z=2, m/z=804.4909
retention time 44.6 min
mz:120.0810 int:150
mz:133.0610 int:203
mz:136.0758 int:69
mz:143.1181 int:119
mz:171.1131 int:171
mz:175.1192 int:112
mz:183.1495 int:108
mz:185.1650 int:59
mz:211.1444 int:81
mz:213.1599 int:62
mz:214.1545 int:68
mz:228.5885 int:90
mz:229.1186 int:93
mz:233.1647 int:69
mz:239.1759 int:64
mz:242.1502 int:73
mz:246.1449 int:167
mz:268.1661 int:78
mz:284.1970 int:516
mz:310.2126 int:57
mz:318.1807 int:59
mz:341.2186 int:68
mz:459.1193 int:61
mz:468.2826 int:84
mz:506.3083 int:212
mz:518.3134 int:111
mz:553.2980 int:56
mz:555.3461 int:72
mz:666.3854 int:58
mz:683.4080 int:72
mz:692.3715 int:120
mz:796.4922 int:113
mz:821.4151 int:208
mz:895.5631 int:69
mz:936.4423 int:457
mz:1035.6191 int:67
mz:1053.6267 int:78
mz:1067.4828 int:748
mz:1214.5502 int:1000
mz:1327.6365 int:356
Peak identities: y1 (133.0610); y2 (246.1449); y5 (555.3461); b2 (242.1502); b7 (683.4080); b8 (796.4922); b9 (895.5631); b11 (1053.6267); y2-NH3 (229.1186); b6-NH3 (553.2980); b7-NH3 (666.3854); b11-H2O (1035.6191); a2 (214.1545)
Rank 1: QLASGLLLVTGPLVLN
Assignment confidence: fairly confident
PTMs: none; Formula: C74H130N18O21; Calculated monoisotopic mass: 1606.9658 Da; Precursor error: +0.9 ppm; Intensity explained: 18%; Cleavages seen: 7 of 15; Organism: Homo sapiens; Cleavage: one end was not made by the enzyme

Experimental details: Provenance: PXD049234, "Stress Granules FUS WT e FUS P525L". Biological source: Homo sapiens. Recorded for this sample: material: stress granule immunoprecipitate; genotype: FUS P525L; treatment: anti-GFP pull-down (GFP-G3BP1); stress: sodium arsenite 0.5 mM. Protease used: trypsin. Instrument: Orbitrap Exploris 480, HCD.